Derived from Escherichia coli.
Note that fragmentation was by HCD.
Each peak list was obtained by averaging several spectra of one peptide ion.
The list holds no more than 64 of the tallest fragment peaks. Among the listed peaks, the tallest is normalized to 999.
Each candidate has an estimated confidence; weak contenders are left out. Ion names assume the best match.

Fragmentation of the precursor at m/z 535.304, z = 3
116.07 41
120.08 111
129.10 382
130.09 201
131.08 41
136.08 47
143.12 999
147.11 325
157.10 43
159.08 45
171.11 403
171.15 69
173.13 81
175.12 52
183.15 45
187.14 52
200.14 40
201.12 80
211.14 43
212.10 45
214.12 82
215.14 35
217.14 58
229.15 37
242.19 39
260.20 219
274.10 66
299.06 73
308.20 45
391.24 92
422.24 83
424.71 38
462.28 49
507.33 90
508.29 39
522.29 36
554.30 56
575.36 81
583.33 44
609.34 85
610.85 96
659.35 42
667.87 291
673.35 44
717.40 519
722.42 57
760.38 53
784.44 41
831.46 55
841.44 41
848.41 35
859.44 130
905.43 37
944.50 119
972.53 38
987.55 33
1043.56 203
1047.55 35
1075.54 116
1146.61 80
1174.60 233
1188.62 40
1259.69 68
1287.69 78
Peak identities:
y1 +K: 147.11
y2 +L: 260.20
y3 +M: 391.24
y4 +A: 462.28
y5 +L: 575.36
y9++: 554.30
y10++ +L: 610.85
y11++ +N: 667.87
y12++ +V: 717.40
b2 +AV: 171.11
y1-H2O: 129.10
y1-NH3: 130.09
y6-NH3: 673.35
y11-NH3++: 659.35
a2: 143.12
a3: 242.19
internal-VN: 214.12
imm. F: 120.08
Candidates, best first: {"AVVNLNRFDLAMLK": 0.99}
Modified residues: none | Organism: Escherichia coli